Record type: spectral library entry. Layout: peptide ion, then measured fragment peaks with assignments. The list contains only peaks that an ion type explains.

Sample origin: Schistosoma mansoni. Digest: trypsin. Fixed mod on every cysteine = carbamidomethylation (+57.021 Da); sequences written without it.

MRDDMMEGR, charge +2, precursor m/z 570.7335
	84.045 = 10 = imm(E-H2O)
	102.055 = 10 = imm(E)
	104.053 = 38 = imm(M)
	112.087 = 16 = imm(R-NH3)
	158.092 = 23 = y1-NH3
	175.119 = 40 = y1
	215.114 = 7 = y2-NH3
	232.140 = 42 = y2
	271.122 = 17 = b2-NH3
	288.148 = 6 = b2
	361.183 = 5 = y3
	403.174 = 5 = b3
	492.223 = 7 = y4
	501.175 = 7 = b4-NH3
	518.201 = 29 = b4
	623.263 = 25 = y5
	649.242 = 12 = b5
	738.287 = 12 = y6
	752.287 = 8 = a6
	780.280 = 10 = b6
	853.316 = 21 = y7
	881.328 = 13 = a7
	909.329 = 7 = b7
	992.391 = 14 = y8-NH3
	1140.457 = 100 = parent
Chance of being right: 0.99

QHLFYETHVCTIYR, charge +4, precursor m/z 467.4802
	136.076 = 100 = imm(Y)
	158.093 = 9 = y1-NH3
	175.119 = 28 = y1
	197.128 = 11 = internal TI-H2O
	209.140 = 8 = internal HV-CO
	215.139 = 13 = internal TI
	221.103 = 27 = internal TH-H2O
	237.135 = 6 = internal HV
	239.114 = 14 = internal TH
	248.114 = 13 = b2-H2O
	249.098 = 78 = b2-NH3
	265.119 = 5 = internal YE-CO
	293.114 = 5 = internal YE
	321.156 = 13 = y2-NH3
	338.182 = 65 = y2
	350.146 = 17 = internal ETH-H2O
	361.198 = 9 = b3-H2O
	362.182 = 40 = b3-NH3
	368.157 = 7 = internal ETH
	379.209 = 35 = b3
	451.266 = 14 = y3
	508.265 = 9 = b4-H2O
	509.250 = 15 = b4-NH3
	526.279 = 9 = b4
	552.316 = 15 = y4
	580.781 = 5 = y9-H2O(2+)
	712.345 = 66 = y5
	811.414 = 74 = y6
	948.469 = 24 = y7
	1049.515 = 10 = y8
	1178.559 = 5 = y9
Chance of being right: 0.99

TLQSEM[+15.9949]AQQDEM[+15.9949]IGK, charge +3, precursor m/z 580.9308
	129.102 = 36 = y1-H2O
	130.086 = 8 = y1-NH3
	147.113 = 9 = y1
	186.124 = 6 = y2-H2O
	187.108 = 25 = y2-NH3
	187.144 = 100 = a2
	204.134 = 29 = y2
	215.139 = 20 = b2
	317.219 = 12 = y3
	343.198 = 3 = b3
	347.138 = 3 = internal M[+15.9949]AQ
	364.117 = 4 = internal SEM[+15.9949]
	392.114 = 6 = internal DEM[+15.9949]
	400.254 = 4 = y4-CH4SO
	464.254 = 8 = y4
	529.296 = 4 = y5-CH4SO
	559.271 = 4 = b5
	575.286 = 6 = y5-H2O
	593.296 = 12 = y5
	644.326 = 14 = y6-CH4SO
	706.309 = 6 = b6
	708.321 = 22 = y6
	772.385 = 12 = y7-CH4SO
	819.354 = 20 = y7-NH3
	836.383 = 20 = y7
	947.413 = 11 = y8-NH3
	971.479 = 3 = y9-CH4SO
Chance of being right: 0.99